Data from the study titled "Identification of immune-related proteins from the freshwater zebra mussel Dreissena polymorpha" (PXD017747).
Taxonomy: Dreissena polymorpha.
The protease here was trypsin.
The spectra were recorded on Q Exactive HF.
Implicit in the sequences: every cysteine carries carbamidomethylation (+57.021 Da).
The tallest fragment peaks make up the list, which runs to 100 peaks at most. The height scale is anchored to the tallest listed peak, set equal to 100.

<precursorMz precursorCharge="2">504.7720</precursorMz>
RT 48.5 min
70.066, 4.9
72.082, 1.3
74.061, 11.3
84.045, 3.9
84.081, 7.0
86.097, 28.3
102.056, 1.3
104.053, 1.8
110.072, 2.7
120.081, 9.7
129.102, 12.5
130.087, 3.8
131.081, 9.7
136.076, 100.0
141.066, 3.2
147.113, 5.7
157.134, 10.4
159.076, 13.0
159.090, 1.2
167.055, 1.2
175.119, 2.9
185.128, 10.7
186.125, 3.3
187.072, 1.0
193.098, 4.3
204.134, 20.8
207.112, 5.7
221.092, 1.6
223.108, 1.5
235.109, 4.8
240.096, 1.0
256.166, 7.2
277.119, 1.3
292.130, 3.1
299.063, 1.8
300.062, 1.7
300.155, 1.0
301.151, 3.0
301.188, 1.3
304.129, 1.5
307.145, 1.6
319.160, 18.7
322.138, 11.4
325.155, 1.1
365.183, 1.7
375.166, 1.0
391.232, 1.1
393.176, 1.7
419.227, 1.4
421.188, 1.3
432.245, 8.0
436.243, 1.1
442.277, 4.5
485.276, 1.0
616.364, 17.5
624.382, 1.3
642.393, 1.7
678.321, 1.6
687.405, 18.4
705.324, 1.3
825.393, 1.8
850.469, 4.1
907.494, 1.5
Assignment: TGYALAIDGK
Certainty: very strong, 99%
Modifications: none; Elemental formula: C45H73N11O15; Calculated mass: 1007.5288 Da; Precursor mass error: +0.7 ppm; Matched intensity: 85%; Bond coverage: 8 of 9; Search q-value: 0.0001; Observed mass: 1007.529 Da; Order not shown by the fragments: L5-A6
Annotated peaks: 74.061 = a1, 84.081 = immonium K-NH3, 86.097 = immonium L/I, 129.102 = y1-H2O, 130.087 = y1-NH3, 131.081 = a2, 136.076 = immonium Y, 141.066 = b2-H2O, 147.113 = y1, 157.134 = int(AL-CO), 159.076 = b2, 185.128 = int(AL), 186.125 = y2-H2O, 193.098 = int(GY-CO), 204.134 = y2, 207.112 = int(YA-CO), 221.092 = int(GY), 235.109 = int(YA), 256.166 = int(ALA), 292.130 = int(GYA), 300.155 = int(AID), 301.151 = y3-H2O, 304.129 = b3-H2O, 319.160 = y3, 322.138 = b3, 375.166 = b4-H2O, 393.176 = b4, 419.227 = int(YALA), 432.245 = y4, 485.276 = y5-H2O, 616.364 = y6, 687.405 = y7, 850.469 = y8, 907.494 = y9
Another precursor seems to contribute: RATLLSYGPADSMK (3+, m/z 503.93): 365.183 = y3, 442.277 = b4, 642.393 = b6, 705.324 = y7